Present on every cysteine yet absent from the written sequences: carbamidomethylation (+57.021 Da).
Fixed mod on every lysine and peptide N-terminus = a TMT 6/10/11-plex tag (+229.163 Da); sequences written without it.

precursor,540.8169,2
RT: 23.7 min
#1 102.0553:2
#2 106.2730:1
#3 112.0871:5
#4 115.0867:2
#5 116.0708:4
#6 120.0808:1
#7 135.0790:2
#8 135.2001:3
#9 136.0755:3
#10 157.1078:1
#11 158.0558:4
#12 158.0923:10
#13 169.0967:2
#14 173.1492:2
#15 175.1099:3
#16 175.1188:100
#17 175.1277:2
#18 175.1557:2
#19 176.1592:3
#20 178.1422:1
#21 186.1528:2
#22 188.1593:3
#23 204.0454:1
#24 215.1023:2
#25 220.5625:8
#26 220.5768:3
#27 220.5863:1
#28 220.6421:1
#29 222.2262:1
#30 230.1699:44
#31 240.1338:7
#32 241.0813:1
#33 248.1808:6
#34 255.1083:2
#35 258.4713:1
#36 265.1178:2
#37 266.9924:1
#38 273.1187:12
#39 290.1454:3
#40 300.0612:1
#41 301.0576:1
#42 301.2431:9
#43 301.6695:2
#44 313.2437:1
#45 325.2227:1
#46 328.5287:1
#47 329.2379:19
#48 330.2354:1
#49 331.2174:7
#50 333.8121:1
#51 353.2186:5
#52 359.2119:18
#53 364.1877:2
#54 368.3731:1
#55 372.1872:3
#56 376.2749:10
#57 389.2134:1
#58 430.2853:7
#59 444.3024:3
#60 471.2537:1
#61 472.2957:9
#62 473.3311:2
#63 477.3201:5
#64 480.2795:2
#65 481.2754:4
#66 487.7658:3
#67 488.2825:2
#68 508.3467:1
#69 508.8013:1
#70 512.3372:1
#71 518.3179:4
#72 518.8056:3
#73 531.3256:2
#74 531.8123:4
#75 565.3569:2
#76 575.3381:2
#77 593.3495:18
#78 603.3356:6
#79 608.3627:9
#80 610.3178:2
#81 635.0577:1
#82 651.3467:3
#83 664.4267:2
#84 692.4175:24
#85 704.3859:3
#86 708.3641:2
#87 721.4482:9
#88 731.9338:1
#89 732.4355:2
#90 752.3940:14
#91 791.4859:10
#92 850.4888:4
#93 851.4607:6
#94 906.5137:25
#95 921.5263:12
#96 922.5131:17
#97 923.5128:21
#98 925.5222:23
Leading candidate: VTYVVDR
ID confidence: 0.99
Modified residues: only the fixed ones; Calculated mass: 1079.6178 Da; Error: +1.3 ppm; Bond coverage: 6 of 6; Protein's organism: Oceanidesulfovibrio marinus; Measured neutral mass: 1079.619 Da
Fragment matches:
* 175.1188 = y1+
* 230.1699 = intact tag
* 906.5137 = b6+
* 692.4175 = b4+
* 329.2379 = b1+
* 593.3495 = b3+
* 752.3940 = y6+
* 273.1187 = y2-NH3+
* 158.0923 = y1-NH3+
* 791.4859 = b5+
* 301.2431 = a1+
* 430.2853 = b2+
* 112.0871 = immonium R-NH3
* 531.8123 = prec-H2O++
* 372.1872 = y3-NH3+
* 651.3467 = y5+
* 290.1454 = y2+
* 136.0755 = immonium Y
* 488.2825 = y4+
* 215.1023 = internal VD
* 265.1178 = internal TY
* 565.3569 = a3+
* 664.4267 = a4+
* 575.3381 = b3-H2O+
* 364.1877 = internal TYV
* 157.1078 = y1-H2O+
* 389.2134 = y3+
* 471.2537 = y4-NH3+

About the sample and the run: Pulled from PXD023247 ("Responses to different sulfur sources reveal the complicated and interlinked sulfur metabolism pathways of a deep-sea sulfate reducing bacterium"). The biological source of the sample is Oceanidesulfovibrio marinus. Sample details: run type: fraction series; strain: CS1; material: cells. The protein sample was treated with trypsin for digestion. The instrument was Q Exactive Plus, and the fragmentation method was HCD.